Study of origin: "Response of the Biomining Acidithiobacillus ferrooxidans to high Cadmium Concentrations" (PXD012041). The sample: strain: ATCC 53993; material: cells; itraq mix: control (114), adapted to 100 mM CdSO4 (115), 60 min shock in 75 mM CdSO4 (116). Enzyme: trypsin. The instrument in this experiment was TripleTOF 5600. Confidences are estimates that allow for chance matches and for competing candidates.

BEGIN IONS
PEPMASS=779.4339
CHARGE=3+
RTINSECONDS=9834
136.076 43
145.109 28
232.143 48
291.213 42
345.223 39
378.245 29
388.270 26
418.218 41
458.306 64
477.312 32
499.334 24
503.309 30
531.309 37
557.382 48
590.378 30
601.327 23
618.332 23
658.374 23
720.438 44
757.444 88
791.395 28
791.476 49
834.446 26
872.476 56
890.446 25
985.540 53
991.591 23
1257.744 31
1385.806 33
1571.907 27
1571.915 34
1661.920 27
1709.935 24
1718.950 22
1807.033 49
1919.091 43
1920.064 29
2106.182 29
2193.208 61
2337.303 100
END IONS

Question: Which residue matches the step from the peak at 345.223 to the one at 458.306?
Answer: For a gap of 113.083, the match is leucine or isoleucine (L/I), with residue mass 113.084.

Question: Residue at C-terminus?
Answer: Arginine, R.

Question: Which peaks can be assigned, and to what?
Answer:
y3+ +IGR 345.223
y4+ +I 458.306
y7+ +EVA 757.444
y8+ +D 872.476
y10+ +K(+144.10)L 1257.744
y11+ +Q 1385.806
y13+ +SV 1571.915
y16+ +LSF 1919.091
b1+ +(+144.10)-S 232.143
b2+ +W 418.218
b4+ +LS 618.332
a3+ 503.309
whole tag 145.109

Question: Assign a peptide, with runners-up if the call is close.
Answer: (+144.10)-SWLSFSVQK(+144.10)LDEVAIIGR (0.99)

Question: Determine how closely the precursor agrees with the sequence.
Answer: The deviation from the calculated m/z of 779.4454 is -14.7 ppm.

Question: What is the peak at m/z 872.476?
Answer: The peak at m/z 872.476 is assigned to y8+, which represents the last 8 residues (DEVAIIGR), charge 1+.

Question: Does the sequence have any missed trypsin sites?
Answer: Yes; the enzyme missed 1, after K9.